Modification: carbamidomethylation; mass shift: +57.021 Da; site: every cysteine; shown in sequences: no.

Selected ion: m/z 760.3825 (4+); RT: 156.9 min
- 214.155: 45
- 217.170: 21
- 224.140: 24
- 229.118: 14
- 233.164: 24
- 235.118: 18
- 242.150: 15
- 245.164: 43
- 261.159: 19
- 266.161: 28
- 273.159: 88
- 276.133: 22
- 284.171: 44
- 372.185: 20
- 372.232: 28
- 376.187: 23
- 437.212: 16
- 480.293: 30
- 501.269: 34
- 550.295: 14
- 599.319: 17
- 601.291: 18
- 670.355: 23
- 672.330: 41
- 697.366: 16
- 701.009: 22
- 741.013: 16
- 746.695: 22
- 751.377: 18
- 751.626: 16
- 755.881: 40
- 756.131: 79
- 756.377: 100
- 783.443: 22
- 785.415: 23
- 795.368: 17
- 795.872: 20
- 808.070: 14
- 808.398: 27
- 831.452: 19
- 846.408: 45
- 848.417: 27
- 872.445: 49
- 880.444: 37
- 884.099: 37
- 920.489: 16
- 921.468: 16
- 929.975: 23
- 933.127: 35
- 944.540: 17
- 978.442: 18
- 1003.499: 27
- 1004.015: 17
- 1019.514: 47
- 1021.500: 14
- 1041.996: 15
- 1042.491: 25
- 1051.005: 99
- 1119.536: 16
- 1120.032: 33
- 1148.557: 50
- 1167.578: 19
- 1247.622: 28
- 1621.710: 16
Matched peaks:
mz,ion
284.171,y2+ +HK
480.293,y4+ +PV
795.368,y13++
1051.005,y18++
701.009,y18+++
1119.536,y19++ +H
746.695,y19+++
808.070,y21+++ +AI
846.408,y22+++ +D
884.099,y23+++ +L
933.127,y24+++ +F
242.150,b2+ +QL
266.161,y2-H2O+
1041.996,y18-H2O++
1042.491,y18-NH3++
1167.578,y20-NH3++
224.140,b2-H2O+
599.319,b5-H2O+
670.355,b6-H2O+
783.443,b7-H2O+
920.489,b8-H2O+
214.155,a2+
755.881,precursor-H2O++++
756.131,precursor-NH3++++
229.118,int(LD)
233.164,int(LF-CO)
235.118,int(HP)
261.159,int(LF)
376.187,int(FLD)
437.212,int(DAIH)
756.377,precursor-NH3++++ iso1
795.872,y13++ iso1
808.398,y21+++ iso1
1120.032,y19++ iso1
Peptide call: QLFLDAIHPTEAIFSEDRNTMEPVHK 0.90
Molecular formula: C135H208N36O42S | Calculated mass: 3037.4968 Da | Explained intensity: 56% | Cleavages seen: 9 of 25 | Protein match: HMG box transcription factor BBX (BBX, Q8WY36) | Location: 774-799

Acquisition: Sampled organism(s): Homo sapiens. Experimental condition: strain: LoVo. Proteins were cut into peptides with trypsin. The technique used to fragment the peptides was HCD.